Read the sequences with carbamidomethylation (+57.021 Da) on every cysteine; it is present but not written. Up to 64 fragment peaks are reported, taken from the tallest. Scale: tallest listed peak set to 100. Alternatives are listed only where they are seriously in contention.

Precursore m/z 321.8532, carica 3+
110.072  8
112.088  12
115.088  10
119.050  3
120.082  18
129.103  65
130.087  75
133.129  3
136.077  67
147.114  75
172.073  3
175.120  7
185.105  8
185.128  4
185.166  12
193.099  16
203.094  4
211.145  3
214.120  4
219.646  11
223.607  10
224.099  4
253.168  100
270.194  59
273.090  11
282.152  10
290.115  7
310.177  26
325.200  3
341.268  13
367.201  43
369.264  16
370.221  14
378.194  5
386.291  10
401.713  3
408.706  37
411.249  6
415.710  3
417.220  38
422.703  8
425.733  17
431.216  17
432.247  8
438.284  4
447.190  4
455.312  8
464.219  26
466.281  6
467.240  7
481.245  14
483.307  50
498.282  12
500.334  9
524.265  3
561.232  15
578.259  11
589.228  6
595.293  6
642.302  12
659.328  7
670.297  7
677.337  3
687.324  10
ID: LRVNNGYK (prob. 99%)
PTMs: none
Molecular formula: C42H70N14O12
Monoisotopic mass: 962.5298 Da
Backbone bonds with an ion: 7 of 7
Species: Homo sapiens
Residues the ladder does not order: none
Ion assignments:
112.088  immonium R-17
129.103  y_1-18
130.087  y_1-17
136.077  immonium Y
147.114  y_1
172.073  internal-NG
214.120  internal-VN
253.168  b_2-17
270.194  b_2
310.177  y_2
341.268  a_3
367.201  y_3
369.264  b_3
370.221  internal-RVN
417.220  y_7-17^2
425.733  y_7^2
455.312  a_4
464.219  y_4-17
466.281  b_4-17
481.245  y_4
483.307  b_4
578.259  y_5-17
595.293  y_5
677.337  y_6-17

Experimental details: The material is from Homo sapiens. Sample conditions: extract: whole proteome; method: triplex SILAC (light/medium/heavy), basic reversed-phase fractionation, Q Exactive; silac mix: light DMSO, medium lenalidomide 1 uM, heavy lenalidomide 10 uM; fraction: 19. The sample was digested using trypsin. Frag. method: HCD.